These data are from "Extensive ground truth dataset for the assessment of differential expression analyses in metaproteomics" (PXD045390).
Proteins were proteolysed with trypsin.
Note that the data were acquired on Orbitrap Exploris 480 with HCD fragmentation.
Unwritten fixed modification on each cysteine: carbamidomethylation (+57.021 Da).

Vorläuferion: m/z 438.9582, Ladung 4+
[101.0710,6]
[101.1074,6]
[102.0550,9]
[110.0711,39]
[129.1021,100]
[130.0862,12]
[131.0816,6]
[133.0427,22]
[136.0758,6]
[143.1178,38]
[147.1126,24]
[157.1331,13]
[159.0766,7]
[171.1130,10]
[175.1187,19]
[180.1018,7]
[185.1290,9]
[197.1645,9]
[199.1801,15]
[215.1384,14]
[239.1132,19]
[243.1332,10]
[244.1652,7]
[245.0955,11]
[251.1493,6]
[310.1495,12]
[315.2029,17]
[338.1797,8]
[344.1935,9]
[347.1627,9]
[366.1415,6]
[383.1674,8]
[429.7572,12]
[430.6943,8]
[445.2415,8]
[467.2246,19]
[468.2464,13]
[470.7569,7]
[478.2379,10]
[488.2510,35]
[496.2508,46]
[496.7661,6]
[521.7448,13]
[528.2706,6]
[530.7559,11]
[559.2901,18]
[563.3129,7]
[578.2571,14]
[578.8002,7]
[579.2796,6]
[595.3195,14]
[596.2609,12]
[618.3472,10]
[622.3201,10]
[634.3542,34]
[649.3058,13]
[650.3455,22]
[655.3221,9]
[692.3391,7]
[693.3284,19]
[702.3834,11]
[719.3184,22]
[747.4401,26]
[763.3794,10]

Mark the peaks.
175.1187 y1 +R | 338.1797 y2 +Y | 467.2246 y3 +E | 596.2609 y4 +E | 693.3284 y5 +P | 347.1627 y5^2+ | 251.1493 b2 +HL | 430.6943 b7^2+ | 530.7559 b9^2+ +LS | 579.2796 b10^2+ +P | 578.2571 y4-H2O | 478.2379 b8-H2O^2+ | 521.7448 b9-H2O^2+ | 102.0550 imm(E) | 110.0711 imm(H) | 136.0758 imm(Y)

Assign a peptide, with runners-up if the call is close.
{"HLM(ox)THHSLSPEEYR": "99%"}

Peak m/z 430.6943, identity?
The ion b7^2+ gives the peak at m/z 430.6943; it corresponds to the first 7 residues (HLMTHHS), charge 2+.

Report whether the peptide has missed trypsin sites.
Zero.